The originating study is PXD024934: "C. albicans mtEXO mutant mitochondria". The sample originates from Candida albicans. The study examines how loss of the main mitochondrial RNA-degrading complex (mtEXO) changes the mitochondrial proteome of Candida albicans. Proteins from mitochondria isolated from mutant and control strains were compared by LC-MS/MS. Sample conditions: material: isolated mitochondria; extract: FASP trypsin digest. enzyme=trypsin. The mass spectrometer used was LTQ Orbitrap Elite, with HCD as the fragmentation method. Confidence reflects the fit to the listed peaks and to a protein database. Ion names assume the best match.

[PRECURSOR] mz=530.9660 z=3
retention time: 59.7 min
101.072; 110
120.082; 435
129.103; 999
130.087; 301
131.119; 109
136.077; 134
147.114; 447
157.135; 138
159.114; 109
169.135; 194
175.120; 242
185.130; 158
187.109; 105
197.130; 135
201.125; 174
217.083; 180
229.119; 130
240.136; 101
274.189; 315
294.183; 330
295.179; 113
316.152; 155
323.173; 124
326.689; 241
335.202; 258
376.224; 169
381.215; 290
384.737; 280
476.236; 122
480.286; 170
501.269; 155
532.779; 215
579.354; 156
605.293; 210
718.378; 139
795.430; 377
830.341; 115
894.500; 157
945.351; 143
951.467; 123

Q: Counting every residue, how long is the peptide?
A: Residue count: 14.

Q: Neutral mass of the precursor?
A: By the relation M = (m/z − 1.00728) × 3, M is 1589.876 Da.

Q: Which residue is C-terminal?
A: K (lysine).

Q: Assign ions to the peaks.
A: 129.103 = y1-18; 147.114 = y1; 120.082 = immonium F; 795.430 = y7; 294.183 = y2; 130.087 = y1-17; 381.215 = y3; 480.286 = y4; 894.500 = y8; 579.354 = y5; 316.152 = int VSE; 501.269 = b4

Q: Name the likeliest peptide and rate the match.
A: KDEKPVVSEVVSFK (99%)

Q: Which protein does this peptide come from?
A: Autophagy-related protein 27 (ATG27, Q5A5S7), residues 81 to 94.

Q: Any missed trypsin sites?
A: 1 altogether: after K1.

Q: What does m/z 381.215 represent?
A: m/z 381.215 corresponds to y3, i.e. the last 3 residues (SFK), charge 1+.